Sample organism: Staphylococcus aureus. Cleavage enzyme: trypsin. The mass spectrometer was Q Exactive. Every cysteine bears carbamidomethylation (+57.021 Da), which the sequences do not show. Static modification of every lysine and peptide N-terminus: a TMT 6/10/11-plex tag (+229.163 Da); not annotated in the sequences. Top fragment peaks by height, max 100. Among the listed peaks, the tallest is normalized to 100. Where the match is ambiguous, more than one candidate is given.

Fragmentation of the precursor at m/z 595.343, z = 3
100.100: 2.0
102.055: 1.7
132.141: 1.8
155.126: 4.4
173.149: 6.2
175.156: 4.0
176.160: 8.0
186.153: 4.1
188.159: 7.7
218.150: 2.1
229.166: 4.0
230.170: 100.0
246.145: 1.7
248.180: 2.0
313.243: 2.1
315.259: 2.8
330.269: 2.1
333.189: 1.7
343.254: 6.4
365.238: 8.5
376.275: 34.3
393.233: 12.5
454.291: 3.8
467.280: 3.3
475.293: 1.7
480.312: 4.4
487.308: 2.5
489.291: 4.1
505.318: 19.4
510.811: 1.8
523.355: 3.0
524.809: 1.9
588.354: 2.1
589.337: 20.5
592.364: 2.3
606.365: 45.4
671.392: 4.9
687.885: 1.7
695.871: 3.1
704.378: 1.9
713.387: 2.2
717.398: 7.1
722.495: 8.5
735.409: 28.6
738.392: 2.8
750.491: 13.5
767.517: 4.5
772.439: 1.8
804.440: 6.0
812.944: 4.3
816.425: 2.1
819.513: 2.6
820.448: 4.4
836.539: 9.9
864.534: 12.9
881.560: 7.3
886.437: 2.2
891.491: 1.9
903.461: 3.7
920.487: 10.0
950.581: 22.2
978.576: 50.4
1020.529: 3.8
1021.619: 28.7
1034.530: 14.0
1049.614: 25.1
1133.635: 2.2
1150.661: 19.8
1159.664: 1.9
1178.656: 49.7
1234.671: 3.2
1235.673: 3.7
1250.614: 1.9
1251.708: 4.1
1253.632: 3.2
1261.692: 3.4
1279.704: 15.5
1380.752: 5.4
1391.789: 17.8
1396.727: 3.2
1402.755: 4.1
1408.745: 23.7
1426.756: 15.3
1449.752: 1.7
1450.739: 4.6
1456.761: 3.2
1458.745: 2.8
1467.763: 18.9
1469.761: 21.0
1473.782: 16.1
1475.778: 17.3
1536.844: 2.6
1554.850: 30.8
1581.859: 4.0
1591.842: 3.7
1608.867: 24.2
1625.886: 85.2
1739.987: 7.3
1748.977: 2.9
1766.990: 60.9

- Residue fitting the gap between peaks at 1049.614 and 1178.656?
  The observed gap, 129.042, agrees with the residue mass of glutamate (E), 129.043.

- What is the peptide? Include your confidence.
  YKNNAETEK (prob. 99%)

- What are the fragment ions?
  102.055 imm(E), 230.170 intact tag, 365.238 a1, 376.275 y1, 393.233 b1, 487.308 y2-H2O, 505.318 y2, 588.354 y3-H2O, 589.337 parent-H2O+++, 606.365 y3, 687.885 y8-NH3++, 695.871 b8-H2O++, 717.398 y4-H2O, 722.495 a2, 735.409 y4, 750.491 b2, 836.539 a3, 864.534 b3, 903.461 y6-NH3, 920.487 y6, 950.581 a4, 978.576 b4, 1021.619 a5, 1034.530 y7, 1049.614 b5, 1150.661 a6, 1178.656 b6, 1251.708 a7, 1261.692 b7-H2O, 1279.704 b7, 1380.752 a8, 1391.789 y8, 1408.745 b8

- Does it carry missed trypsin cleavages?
  The number of missed sites is 1: after K2.

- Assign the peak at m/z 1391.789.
  m/z 1391.789: y8, the last 8 residues (KNNAETEK), charge 1+.

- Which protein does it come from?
  GTP pyrophosphokinase (QU38_16625, A0AA40JKP3), residues 194 to 202 (shared; other genes: 1).

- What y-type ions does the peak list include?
  y1, y2, y3, y4, y6, y7 and y8.